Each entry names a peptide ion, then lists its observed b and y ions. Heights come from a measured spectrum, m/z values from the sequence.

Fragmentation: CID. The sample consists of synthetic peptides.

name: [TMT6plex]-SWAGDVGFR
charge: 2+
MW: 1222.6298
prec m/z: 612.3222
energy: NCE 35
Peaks
317.202 (30) [b1] / 379.209 (10) [y3] / 478.277 (1000) [y4] / 503.282 (30) [b2] / 574.319 (30) [b3]
631.340 (10) [b4] / 650.326 (30) [y6] / 721.363 (30) [y7] / 746.367 (910) [b5] / 845.435 (50) [b6]
902.457 (50) [b7] / 907.442 (50) [y8] / 1049.525 (40) [b8]
END

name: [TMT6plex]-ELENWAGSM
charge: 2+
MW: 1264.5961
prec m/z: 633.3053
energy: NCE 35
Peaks
237.090 (122) [y2] / 294.112 (195) [y3] / 359.213 (98) [b1] / 365.149 (317) [y4] / 472.297 (146) [b2]
551.228 (536) [y5] / 601.339 (1000) [b3] / 665.271 (73) [y6] / 715.382 (219) [b4] / 794.314 (49) [y7]
901.462 (488) [b5] / 907.398 (24) [y8] / 972.499 (585) [b6] / 1029.520 (268) [b7] / 1116.552 (98) [b8]
END

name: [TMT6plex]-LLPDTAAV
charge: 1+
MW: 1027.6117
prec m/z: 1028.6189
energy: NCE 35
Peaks
343.254 (200) [b1] / 456.338 (710) [b2] / 553.391 (20) [b3] / 573.288 (110) [y6] / 668.418 (880) [b4]
686.372 (160) [y7] / 769.466 (250) [b5] / 840.503 (590) [b6] / 911.540 (1000) [b7]
END

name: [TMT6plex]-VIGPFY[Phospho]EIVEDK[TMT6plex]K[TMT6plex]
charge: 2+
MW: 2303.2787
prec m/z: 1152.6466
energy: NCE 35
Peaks
329.239 (60) [b1] / 376.276 (170) [y1] / 442.323 (190) [b2] / 499.344 (90) [b3] / 596.397 (20) [b4]
733.534 (1000) [y2] / 743.465 (40) [b5] / 781.418 (20) [y8^2] / 848.561 (210) [y3] / 854.952 (80) [y9^2]
903.478 (90) [y10^2] / 931.989 (220) [y11^2] / 965.012 (90) [b12^2] / 977.603 (240) [y4] / 986.495 (80) [b6]
988.531 (290) [y12^2] / 1076.672 (180) [y5] / 1115.538 (220) [b7] / 1189.756 (70) [y6] / 1228.622 (70) [b8]
1318.798 (120) [y7] / 1327.690 (170) [b9] / 1456.733 (190) [b10] / 1561.828 (40) [y8] / 1571.760 (730) [b11]
1708.896 (70) [y9] / 1805.949 (70) [y10] / 1862.971 (190) [y11] / 1929.017 (40) [b12] / 1976.055 (40) [y12]
END

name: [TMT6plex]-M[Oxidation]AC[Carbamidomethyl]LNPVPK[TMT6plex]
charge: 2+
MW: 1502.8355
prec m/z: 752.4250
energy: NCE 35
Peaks
473.328 (1000) [y2] / 669.450 (316) [y4] / 783.493 (105) [y5] / 835.400 (263) [b5] / 1031.521 (368) [b7]
1127.644 (53) [y8]
END

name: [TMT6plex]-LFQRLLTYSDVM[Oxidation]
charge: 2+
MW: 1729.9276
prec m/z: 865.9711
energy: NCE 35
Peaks
343.254 (40) [b1] / 467.181 (20) [y4] / 490.323 (20) [b2] / 500.829 (20) [b6^2] / 551.353 (30) [b7^2]
618.381 (30) [b3] / 621.313 (10) [y10^2] / 630.244 (10) [y5] / 632.884 (70) [b8^2] / 676.400 (40) [b9^2]
731.292 (80) [y6] / 733.914 (1000) [b10^2] / 774.482 (40) [b4] / 783.448 (460) [b11^2] / 844.376 (20) [y7]
887.566 (20) [b5] / 1000.651 (90) [b6] / 1101.698 (40) [b7] / 1241.620 (10) [y10] / 1264.761 (50) [b8]
1351.794 (10) [b9] / 1388.688 (30) [y11] / 1466.820 (30) [b10] / 1565.889 (20) [b11]
END

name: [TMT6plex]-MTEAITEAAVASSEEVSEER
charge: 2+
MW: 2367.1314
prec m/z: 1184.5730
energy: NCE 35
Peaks
361.211 (80) [b1] / 433.204 (20) [y3] / 462.258 (130) [b2] / 520.236 (90) [y4] / 591.301 (580) [b3]
619.305 (150) [y5] / 646.802 (10) [y12^2] / 662.338 (800) [b4] / 682.320 (20) [y13^2] / 746.842 (10) [y14^2]
748.347 (220) [y6] / 775.422 (710) [b5] / 797.366 (20) [y15^2] / 876.470 (300) [b6] / 877.390 (190) [y7]
889.426 (10) [y17^2] / 964.422 (200) [y8] / 1004.471 (40) [y19^2] / 1005.512 (640) [b7] / 1051.454 (520) [y9]
1076.550 (690) [b8] / 1122.491 (1000) [y10] / 1147.587 (770) [b9] / 1221.559 (500) [y11] / 1246.655 (570) [b10]
1292.596 (500) [y12] / 1317.692 (330) [b11] / 1363.634 (670) [y13] / 1404.724 (70) [b12] / 1492.676 (330) [y14]
1593.724 (800) [y15] / 1620.799 (40) [b14] / 1706.808 (200) [y16] / 1749.841 (100) [b15] / 1777.845 (260) [y17]
1848.910 (70) [b16] / 1906.888 (80) [y18] / 1935.942 (10) [b17]
END

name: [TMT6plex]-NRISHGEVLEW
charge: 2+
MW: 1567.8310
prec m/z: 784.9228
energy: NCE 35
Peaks
344.213 (10) [b1] / 419.248 (20) [b5^2] / 447.759 (40) [b6^2] / 478.727 (20) [y8^2] / 500.314 (40) [b2]
512.280 (470) [b7^2] / 546.292 (20) [y4] / 561.815 (450) [b8^2] / 613.398 (30) [b3] / 618.357 (570) [b9^2]
675.335 (160) [y5] / 682.878 (1000) [b10^2] / 700.430 (40) [b4] / 732.356 (20) [y6] / 837.489 (70) [b5]
869.415 (40) [y7] / 894.511 (20) [b6] / 956.447 (30) [y8] / 1023.553 (60) [b7] / 1069.531 (20) [y9]
1122.622 (40) [b8] / 1225.632 (10) [y10] / 1235.706 (40) [b9] / 1364.748 (10) [b10]
END

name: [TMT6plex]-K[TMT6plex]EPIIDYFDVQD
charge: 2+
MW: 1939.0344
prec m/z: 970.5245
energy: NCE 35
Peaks
577.863 (310) [b6^2] / 587.428 (60) [b1] / 623.267 (10) [y5] / 659.395 (40) [b7^2] / 716.471 (110) [b2]
732.929 (110) [b8^2] / 786.330 (50) [y6] / 790.442 (1000) [b9^2] / 813.523 (30) [b3] / 839.976 (350) [b10^2]
901.357 (10) [y7] / 904.006 (420) [b11^2] / 926.608 (130) [b4] / 1014.441 (10) [y8] / 1039.692 (110) [b5]
1154.719 (220) [b6] / 1224.578 (30) [y10] / 1317.782 (70) [b7] / 1353.621 (30) [y11] / 1464.850 (40) [b8]
1579.877 (30) [b9] / 1678.946 (50) [b10]
END

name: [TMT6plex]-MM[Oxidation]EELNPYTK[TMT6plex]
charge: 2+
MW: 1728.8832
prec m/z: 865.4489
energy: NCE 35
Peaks
376.276 (143) [y1] / 477.323 (143) [y2] / 737.440 (1000) [y4] / 766.331 (143) [b4] / 964.567 (286) [y6]
993.458 (428) [b6] / 1093.609 (143) [y7]
END

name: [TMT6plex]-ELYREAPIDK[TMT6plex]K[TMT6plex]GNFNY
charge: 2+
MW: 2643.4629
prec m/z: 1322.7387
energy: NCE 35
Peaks
472.297 (80) [b2] / 635.360 (80) [b3] / 658.856 (10) [b9^2] / 791.461 (220) [b4] / 837.485 (20) [b10^2]
920.504 (310) [b5] / 927.512 (20) [y12^2] / 971.515 (150) [y6] / 991.541 (250) [b6] / 1005.562 (100) [y13^2]
1016.114 (310) [b11^2] / 1044.625 (130) [b12^2] / 1087.094 (40) [y14^2] / 1088.594 (50) [b7] / 1101.646 (310) [b13^2]
1143.636 (460) [y15^2] / 1175.180 (250) [b14^2] / 1201.678 (320) [b8] / 1232.202 (1000) [b15^2] / 1328.773 (700) [y7]
1443.800 (130) [y8] / 1653.937 (240) [y10] / 1673.963 (70) [b10] / 1724.974 (200) [y11] / 1854.016 (60) [y12]
END

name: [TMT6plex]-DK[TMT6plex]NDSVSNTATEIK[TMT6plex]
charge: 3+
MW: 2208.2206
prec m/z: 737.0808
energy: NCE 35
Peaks
345.197 (70) [b1] / 360.229 (10) [y4^2] / 376.276 (210) [y1] / 408.753 (30) [b3^2] / 466.266 (1000) [b4^2]
489.360 (300) [y2] / 509.782 (130) [b5^2] / 559.316 (120) [b6^2] / 602.832 (100) [b7^2] / 618.402 (190) [y3]
659.854 (240) [b8^2] / 697.372 (40) [y11^2] / 710.378 (290) [b9^2] / 719.450 (380) [y4] / 745.896 (260) [b10^2]
790.487 (290) [y5] / 796.420 (130) [b11^2] / 816.498 (10) [b3] / 860.941 (270) [b12^2] / 891.535 (130) [y6]
917.483 (100) [b13^2] / 931.525 (60) [b4] / 933.023 (120) [y13^2] / 1005.578 (70) [y7] / 1018.557 (140) [b5]
1092.610 (120) [y8] / 1117.625 (50) [b6] / 1191.678 (10) [y9] / 1204.657 (20) [b7] / 1278.710 (160) [y10]
1318.700 (20) [b8]
END

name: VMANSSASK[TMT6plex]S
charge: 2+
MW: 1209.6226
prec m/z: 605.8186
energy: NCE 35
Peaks
231.116 (70) [b2] / 302.153 (40) [b3] / 354.708 (10) [y5^2] / 398.224 (30) [y6^2] / 416.196 (90) [b4]
455.246 (60) [y7^2] / 463.308 (250) [y2] / 490.764 (470) [y8^2] / 503.228 (100) [b5] / 550.340 (730) [y3]
553.297 (1000) [b9^2] / 556.284 (200) [y9^2] / 590.260 (210) [b6] / 621.377 (450) [y4] / 661.297 (100) [b7]
708.409 (350) [y5] / 748.329 (30) [b8] / 795.441 (250) [y6] / 909.484 (150) [y7] / 980.521 (160) [y8]
END

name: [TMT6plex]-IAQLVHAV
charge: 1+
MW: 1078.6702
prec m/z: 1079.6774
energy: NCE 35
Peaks
343.254 (30) [b1] / 414.291 (70) [b2] / 542.350 (190) [b3] / 655.434 (430) [b4] / 666.393 (50) [y6]
737.430 (200) [y7] / 754.502 (740) [b5] / 891.561 (580) [b6] / 962.598 (1000) [b7]
END